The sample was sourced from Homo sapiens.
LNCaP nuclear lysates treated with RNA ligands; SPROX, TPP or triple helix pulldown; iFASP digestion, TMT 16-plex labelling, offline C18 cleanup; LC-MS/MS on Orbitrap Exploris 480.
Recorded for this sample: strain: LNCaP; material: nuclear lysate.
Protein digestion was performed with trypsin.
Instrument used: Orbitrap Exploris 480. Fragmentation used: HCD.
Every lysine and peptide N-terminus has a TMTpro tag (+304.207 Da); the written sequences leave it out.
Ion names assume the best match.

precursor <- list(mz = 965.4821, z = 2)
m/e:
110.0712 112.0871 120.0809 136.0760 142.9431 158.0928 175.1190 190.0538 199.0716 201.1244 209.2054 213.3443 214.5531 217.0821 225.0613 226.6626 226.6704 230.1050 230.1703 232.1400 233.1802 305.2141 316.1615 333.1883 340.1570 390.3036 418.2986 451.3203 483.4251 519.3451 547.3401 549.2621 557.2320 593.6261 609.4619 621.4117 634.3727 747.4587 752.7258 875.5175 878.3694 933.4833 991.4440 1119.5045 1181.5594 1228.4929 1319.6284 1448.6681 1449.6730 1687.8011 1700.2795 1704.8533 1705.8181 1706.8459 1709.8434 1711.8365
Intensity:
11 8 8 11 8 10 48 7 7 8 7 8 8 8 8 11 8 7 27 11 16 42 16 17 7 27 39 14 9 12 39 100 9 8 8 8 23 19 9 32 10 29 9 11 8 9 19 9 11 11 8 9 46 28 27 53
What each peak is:
R-NH3 immonium 112.0871
y(1)-NH3 158.0928
y(1) 175.1190
int. ES-H2O 199.0716
int. SI 201.1244
int. ES 217.0821
y(2) 232.1400
intact tag 305.2141
y(3)-NH3 316.1615
y(3) 333.1883
a(1) 390.3036
b(1) 418.2986
a(2) 519.3451
b(2) 547.3401
y(5) 549.2621
b(3) 634.3727
b(4) 747.4587
b(5) 875.5175
y(8)-CH4SO 878.3694
prec-CH4SO++ 933.4833
y(10)-CH4SO 1119.5045
y(12)-CH4SO 1319.6284
y(13)-CH4SO 1448.6681
y(13)-CH4SO M+1 1449.6730
Candidate sequences:
  IESIQLM[+15.9949]MDSETGR: possible, 60%
  IESIQLMM[+15.9949]DSETGR: possible, 40%
Positional isomers that this scan does not fully resolve.
Taxon: Homo sapiens
Precursor neutral mass: 1928.950 Da